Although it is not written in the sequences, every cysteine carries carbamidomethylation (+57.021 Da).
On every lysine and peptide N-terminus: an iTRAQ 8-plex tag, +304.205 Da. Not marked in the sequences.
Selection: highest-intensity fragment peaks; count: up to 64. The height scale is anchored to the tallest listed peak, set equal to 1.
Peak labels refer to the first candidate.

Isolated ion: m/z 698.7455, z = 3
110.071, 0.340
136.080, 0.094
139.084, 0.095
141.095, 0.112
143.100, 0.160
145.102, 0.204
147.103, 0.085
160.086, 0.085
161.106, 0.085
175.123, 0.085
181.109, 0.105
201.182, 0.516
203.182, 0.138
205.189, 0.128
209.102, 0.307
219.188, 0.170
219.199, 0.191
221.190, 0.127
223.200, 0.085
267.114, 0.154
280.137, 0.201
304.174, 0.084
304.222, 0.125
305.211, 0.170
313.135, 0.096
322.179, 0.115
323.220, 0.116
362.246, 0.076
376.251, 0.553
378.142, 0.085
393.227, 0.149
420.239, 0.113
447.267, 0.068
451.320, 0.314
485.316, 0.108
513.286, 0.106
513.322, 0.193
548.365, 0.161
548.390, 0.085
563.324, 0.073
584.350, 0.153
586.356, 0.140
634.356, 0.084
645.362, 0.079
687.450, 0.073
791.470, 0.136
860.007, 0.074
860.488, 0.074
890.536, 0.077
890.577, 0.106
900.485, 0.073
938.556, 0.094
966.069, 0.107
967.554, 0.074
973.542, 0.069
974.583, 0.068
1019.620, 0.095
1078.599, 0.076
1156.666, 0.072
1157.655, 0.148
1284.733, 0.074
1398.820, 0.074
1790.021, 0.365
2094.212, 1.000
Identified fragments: Imm-H (110.071); b1 (376.251); y1 (451.320); a2 (485.316); y2 (548.365); b3 (584.350); y7-NH3++ (634.356); y3-NH3 (687.450); y10++ (791.470); y11++ (860.007); y4 (890.536); b6 (938.556); y6 (1156.666); y7 (1284.733)
Top hit: AHALIQHEWRPK - 99%
PTMs: only the fixed ones
Theoretical neutral mass: 2093.2108 Da
Precursor mass error: +1.9 ppm
Explained intensity: 24%
Bond coverage: 8 of 11
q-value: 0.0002
Order taken from the database: H7-E8, W9-R10

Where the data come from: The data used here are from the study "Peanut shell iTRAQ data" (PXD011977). Species sampled: Arachis hypogaea. Recorded for this sample: run type: fraction series; material: shell; extract: high-pH reversed-phase peptide fraction; itraq channels: mixed treatment conditions. The digestion used trypsin. The experiment used TripleTOF 5600 as its mass spectrometer.